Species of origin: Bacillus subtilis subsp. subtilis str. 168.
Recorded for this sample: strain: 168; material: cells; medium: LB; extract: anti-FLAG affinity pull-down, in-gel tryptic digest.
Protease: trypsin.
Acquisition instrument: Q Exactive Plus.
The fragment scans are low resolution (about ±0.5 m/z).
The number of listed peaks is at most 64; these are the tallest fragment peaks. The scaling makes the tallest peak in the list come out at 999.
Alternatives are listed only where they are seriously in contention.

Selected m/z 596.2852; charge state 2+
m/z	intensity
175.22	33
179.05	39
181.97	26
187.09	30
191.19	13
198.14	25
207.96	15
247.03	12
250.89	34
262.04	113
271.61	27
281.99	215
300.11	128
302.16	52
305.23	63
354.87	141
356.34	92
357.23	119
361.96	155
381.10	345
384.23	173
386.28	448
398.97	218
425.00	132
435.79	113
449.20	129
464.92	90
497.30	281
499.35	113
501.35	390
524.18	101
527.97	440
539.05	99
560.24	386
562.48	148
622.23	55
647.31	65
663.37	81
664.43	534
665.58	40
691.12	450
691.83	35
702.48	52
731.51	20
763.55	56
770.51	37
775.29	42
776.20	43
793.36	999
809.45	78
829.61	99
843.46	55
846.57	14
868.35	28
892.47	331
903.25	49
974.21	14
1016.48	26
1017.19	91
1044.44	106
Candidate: [Formyl]-VATVEYDPNR [very likely]
PTMs: formylation on the N-terminus
Formula: C51H78N14O19
Precursor mass error: -0.8 ppm
Share of listed intensity explained: 54%
Backbone bonds with an ion: 8 of 9
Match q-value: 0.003
Protein: Large ribosomal subunit protein uL2 (rplB, P42919)
Location: 78-87
Protein's organism: Bacillus subtilis
Observed mass: 1190.556 Da
Order taken from the database: V1-A2
Annotated peaks:
- 175.22: y1
- 386.28: y3
- 501.35: y4
- 664.43: y5
- 793.36: y6
- 892.47: y7
- 497.30: y8²⁺
- 300.11: b3
- 691.12: b6
- 903.25: b8
- 647.31: y5-NH3
- 775.29: y6-H2O
- 776.20: y6-NH3
- 281.99: b3-H2O
- 381.10: b4-H2O
- 663.37: a6
- 665.58: y5+i